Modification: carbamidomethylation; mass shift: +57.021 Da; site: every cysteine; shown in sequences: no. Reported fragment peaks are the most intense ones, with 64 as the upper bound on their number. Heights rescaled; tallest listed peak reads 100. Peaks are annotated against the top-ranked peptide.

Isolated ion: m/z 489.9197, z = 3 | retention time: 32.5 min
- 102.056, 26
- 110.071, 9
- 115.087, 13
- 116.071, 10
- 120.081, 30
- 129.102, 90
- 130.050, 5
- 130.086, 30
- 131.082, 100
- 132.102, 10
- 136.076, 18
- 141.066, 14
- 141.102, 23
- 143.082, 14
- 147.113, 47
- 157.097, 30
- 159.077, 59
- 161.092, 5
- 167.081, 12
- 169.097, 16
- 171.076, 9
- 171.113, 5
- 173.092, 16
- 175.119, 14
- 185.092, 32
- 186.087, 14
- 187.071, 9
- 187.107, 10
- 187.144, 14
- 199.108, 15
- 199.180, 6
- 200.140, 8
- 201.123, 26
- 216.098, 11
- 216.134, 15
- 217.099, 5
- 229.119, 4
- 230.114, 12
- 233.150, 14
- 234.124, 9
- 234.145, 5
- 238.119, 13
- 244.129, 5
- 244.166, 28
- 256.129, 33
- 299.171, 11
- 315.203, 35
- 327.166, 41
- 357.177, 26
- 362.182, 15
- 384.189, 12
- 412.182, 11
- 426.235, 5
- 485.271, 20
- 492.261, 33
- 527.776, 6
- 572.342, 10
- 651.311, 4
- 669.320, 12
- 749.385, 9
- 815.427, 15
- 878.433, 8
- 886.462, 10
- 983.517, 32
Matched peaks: a2 131.082; y1-H2O 129.102; b2 159.077; y1 147.113; int(APSA) 327.166; y3 315.203; y9++ 492.261; b3 256.129; y9 983.517; y1-NH3 130.086; y2-NH3 201.123; imm E 102.056; y7 815.427; b2-H2O 141.066; b3-H2O 238.119; int(SAA) 230.114; int(PANEKE) 669.320; int(PANE) 412.182; y5 572.342; y8 886.462; y2-H2O 200.140; y10++ 527.776; y4-H2O 426.235
Best match: SAPSAAPANEKEPAK
Conf.: near certain, 99%
Modifications: none; Calculated mass: 1466.7365 Da; Matched intensity: 55%; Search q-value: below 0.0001; Taxon: Danio rerio; Observed mass: 1466.737 Da; Order not fixed by the main ion series: S1-A2, S4-A5, N9-E10, K11-E12, P13-A14

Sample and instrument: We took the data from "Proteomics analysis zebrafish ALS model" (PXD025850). Biological source: Danio rerio. Conditions of this sample: material: whole larvae; time: 6 days post fertilization. The protein sample was treated with trypsin for digestion. The mass spectrometer used for acquisition was Q Exactive.